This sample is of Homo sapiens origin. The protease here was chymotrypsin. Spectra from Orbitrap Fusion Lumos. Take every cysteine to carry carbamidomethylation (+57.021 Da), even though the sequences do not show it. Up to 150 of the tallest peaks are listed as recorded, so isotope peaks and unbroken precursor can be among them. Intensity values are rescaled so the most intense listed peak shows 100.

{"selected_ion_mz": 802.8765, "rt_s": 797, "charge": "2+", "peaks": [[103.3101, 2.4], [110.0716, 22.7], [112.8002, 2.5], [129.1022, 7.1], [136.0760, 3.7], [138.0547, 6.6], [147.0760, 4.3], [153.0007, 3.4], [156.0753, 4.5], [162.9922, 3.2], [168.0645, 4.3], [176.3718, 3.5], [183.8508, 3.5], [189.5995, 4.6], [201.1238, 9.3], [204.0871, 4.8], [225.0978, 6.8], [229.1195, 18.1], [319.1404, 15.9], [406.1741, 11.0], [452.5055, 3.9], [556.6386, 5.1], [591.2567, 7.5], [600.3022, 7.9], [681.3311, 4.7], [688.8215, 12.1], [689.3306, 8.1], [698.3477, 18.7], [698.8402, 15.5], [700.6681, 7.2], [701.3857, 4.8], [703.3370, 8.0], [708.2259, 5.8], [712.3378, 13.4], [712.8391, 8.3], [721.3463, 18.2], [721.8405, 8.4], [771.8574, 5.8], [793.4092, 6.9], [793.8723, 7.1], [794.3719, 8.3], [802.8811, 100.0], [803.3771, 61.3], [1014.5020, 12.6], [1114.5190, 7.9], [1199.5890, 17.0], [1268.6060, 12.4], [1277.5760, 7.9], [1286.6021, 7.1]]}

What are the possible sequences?
VEVYERTHGQSHY, very high

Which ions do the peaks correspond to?
imm H 110.0716
imm Y 136.0760
a2 201.1238
int. SH 225.0978
b2 229.1195
y2 319.1404
y3 406.1741
y5 591.2567
b10(2+) 600.3022
y11(2+) 688.8215
b12-H2O(2+) 703.3370
b12(2+) 712.3378
b12(2+)+i 712.8391
precursor-H2O(2+) 793.8723
precursor-NH3(2+) 794.3719
precursor(2+) 802.8811
precursor(2+)+i 803.3771
b8 1014.5020
y9 1114.5190
b10 1199.5890
b11-H2O 1268.6060
y10 1277.5760
b11 1286.6021

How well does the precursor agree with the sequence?
The expected m/z is 802.8762, making the error +0.3 ppm.